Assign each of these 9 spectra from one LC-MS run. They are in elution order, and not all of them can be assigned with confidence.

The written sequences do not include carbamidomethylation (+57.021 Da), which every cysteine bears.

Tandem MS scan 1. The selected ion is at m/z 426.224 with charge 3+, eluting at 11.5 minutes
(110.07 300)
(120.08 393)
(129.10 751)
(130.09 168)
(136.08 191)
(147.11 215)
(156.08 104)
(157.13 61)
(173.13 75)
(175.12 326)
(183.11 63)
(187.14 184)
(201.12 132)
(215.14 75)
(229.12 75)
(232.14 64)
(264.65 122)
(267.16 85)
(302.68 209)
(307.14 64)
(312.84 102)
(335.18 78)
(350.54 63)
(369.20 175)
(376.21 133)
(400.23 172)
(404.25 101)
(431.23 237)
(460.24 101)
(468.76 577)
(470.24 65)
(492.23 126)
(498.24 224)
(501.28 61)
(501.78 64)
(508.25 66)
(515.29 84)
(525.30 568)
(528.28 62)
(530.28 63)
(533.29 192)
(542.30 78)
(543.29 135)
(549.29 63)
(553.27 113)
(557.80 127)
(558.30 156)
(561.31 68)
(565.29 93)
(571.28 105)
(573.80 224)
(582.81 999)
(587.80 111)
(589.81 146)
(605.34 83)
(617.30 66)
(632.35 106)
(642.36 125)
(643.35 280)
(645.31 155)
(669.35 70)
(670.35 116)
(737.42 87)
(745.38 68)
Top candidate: no reliable match

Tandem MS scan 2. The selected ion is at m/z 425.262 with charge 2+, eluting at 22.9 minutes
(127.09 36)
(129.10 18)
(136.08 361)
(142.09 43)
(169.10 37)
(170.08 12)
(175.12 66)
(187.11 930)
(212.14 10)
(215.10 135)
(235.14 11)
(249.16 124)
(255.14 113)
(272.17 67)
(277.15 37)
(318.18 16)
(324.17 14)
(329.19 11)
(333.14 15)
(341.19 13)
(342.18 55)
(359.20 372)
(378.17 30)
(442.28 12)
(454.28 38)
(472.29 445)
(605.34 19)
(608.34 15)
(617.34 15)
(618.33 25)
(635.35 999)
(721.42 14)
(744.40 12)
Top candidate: KLFNLSK - 40%
Fragment matches:
129.10: y1-H2O
608.34: y5
721.42: y6

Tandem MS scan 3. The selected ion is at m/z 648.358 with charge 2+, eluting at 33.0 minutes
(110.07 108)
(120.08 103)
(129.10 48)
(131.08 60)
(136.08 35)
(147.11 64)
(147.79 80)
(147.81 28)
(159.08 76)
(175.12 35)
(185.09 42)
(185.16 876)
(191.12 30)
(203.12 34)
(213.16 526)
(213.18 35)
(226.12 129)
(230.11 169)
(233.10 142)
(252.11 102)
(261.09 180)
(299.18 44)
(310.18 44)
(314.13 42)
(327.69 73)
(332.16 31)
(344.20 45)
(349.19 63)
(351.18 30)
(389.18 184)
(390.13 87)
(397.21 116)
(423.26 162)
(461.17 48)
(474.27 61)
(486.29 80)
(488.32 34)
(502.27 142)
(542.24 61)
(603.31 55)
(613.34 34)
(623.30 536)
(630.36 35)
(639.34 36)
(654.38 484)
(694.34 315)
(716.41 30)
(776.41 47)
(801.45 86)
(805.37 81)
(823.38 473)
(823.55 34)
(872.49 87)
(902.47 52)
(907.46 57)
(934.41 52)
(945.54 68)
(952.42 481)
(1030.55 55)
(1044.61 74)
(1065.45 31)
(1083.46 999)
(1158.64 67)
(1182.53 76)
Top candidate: HNVQTLDIISR - 30%
Fragment matches:
110.07: Imm-H
175.12: y1
252.11: b2
351.18: b3
488.32: y4
639.34: precursor-H2O++
945.54: y8
1044.61: y9
1158.64: y10

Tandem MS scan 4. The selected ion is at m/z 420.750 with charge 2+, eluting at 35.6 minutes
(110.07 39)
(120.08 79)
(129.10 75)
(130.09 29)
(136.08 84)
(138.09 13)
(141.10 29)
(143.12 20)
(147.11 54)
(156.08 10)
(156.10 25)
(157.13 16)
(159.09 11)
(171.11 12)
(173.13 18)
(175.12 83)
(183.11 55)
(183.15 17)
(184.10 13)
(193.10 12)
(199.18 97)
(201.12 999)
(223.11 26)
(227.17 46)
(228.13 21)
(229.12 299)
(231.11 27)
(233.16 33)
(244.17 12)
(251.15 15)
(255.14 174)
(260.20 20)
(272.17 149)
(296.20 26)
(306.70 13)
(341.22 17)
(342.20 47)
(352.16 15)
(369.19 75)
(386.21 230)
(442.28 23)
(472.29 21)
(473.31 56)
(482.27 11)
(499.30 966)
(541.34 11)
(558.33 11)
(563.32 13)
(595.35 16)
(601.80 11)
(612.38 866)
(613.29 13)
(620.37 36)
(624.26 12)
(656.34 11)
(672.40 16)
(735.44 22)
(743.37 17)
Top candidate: DLILNPR - 75%
Fragment matches:
175.12: y1
199.18: int(LI-CO)
201.12: a2
227.17: int(LI)
228.13: int(LN)
229.12: b2
255.14: y2-NH3
272.17: y2
306.70: y5++
341.22: int(ILN)
342.20: b3
369.19: y3-NH3
386.21: y3
482.27: y4-NH3
499.30: y4
595.35: y5-NH3
612.38: y5

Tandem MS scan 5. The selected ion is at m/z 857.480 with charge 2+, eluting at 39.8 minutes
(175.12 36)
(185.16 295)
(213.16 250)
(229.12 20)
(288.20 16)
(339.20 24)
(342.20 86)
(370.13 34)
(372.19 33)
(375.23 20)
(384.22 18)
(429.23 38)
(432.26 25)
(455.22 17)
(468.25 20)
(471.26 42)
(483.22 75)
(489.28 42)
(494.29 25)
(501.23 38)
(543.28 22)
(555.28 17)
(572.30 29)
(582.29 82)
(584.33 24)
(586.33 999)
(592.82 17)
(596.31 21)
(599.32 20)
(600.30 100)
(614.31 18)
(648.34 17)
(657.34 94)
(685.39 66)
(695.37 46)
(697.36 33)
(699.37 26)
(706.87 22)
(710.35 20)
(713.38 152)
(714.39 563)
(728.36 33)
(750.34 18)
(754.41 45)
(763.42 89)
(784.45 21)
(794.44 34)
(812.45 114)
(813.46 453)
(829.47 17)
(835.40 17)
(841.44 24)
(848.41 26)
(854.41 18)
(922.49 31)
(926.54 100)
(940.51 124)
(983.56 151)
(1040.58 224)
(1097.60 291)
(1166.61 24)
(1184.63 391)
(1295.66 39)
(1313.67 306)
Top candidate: none found

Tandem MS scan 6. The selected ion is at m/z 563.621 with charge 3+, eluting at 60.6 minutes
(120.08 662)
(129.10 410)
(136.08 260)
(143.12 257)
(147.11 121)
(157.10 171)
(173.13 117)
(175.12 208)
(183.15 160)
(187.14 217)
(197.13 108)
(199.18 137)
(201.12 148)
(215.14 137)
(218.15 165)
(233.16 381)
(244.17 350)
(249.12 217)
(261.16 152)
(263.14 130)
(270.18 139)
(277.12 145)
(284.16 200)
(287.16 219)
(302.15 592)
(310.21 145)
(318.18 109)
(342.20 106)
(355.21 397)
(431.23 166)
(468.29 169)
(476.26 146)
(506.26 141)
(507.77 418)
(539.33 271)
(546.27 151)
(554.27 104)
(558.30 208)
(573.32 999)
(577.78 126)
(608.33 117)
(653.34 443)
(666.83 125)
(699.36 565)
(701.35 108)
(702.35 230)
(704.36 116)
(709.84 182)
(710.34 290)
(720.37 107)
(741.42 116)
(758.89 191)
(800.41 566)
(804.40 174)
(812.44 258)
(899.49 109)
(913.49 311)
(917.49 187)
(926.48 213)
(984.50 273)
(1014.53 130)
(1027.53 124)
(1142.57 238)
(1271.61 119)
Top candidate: unidentified

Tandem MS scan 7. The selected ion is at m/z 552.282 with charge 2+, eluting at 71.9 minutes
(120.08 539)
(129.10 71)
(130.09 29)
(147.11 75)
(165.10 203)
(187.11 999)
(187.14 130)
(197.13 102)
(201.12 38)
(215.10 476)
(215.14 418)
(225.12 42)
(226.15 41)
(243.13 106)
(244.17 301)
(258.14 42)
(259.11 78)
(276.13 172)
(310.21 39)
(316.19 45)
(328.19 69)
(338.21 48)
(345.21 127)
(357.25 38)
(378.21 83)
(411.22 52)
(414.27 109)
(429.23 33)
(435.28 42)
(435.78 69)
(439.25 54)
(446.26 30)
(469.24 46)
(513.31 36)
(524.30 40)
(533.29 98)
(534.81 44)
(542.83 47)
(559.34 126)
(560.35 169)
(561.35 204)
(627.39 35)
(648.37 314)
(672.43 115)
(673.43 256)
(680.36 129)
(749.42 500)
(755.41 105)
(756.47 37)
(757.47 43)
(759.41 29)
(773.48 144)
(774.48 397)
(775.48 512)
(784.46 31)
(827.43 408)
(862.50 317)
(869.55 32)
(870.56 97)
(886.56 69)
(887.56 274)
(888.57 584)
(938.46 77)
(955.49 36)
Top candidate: none found
Part of the spectrum fits: DVLTITLTPK, 2+, precursor 550.83. Ions: y1 147.11, b2 215.10, y2 244.17, b3 328.19, y3 345.21, y5 559.34, y6 672.43, y7 773.48, y8 886.56

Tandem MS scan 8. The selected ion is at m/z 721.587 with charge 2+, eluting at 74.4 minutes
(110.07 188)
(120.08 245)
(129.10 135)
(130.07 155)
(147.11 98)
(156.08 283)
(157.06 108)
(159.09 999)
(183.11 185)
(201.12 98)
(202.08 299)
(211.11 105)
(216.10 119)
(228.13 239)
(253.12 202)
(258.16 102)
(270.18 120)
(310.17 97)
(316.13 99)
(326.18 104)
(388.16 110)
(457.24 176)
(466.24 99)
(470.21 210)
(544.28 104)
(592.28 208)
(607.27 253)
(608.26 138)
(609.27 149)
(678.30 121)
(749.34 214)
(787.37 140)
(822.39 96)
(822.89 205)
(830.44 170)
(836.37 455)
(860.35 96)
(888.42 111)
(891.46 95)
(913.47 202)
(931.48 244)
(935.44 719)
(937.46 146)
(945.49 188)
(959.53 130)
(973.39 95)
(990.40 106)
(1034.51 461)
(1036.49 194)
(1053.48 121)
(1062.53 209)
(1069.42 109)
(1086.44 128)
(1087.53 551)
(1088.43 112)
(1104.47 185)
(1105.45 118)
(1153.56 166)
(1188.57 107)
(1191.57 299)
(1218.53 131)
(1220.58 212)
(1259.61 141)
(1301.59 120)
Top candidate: unassigned

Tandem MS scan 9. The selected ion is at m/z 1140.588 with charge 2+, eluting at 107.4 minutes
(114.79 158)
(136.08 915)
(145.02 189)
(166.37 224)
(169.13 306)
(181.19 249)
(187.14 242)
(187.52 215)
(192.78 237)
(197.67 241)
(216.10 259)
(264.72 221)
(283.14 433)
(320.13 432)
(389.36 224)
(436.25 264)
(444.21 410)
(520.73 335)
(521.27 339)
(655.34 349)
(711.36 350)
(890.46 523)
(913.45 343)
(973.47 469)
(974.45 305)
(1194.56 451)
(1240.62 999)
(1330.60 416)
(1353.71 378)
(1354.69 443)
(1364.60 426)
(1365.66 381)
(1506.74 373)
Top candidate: unidentified

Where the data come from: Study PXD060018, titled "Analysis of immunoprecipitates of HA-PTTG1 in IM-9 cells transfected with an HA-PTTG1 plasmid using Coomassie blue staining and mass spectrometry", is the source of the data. Origin (species): Homo sapiens. The study identifies proteins interacting with PTTG1 in the myeloma cell line IM-9. Conditions of this sample: strain: IM-9; material: cells; genotype: overexpression of HA-PTTG1; treatment: anti-HA immunoprecipitation (bait HA-PTTG1); extract: anti-HA agarose immunoprecipitate, SDS-PAGE gel bands. Protein digestion was performed with trypsin. Which instrument and fragmentation? LTQ Orbitrap and HCD.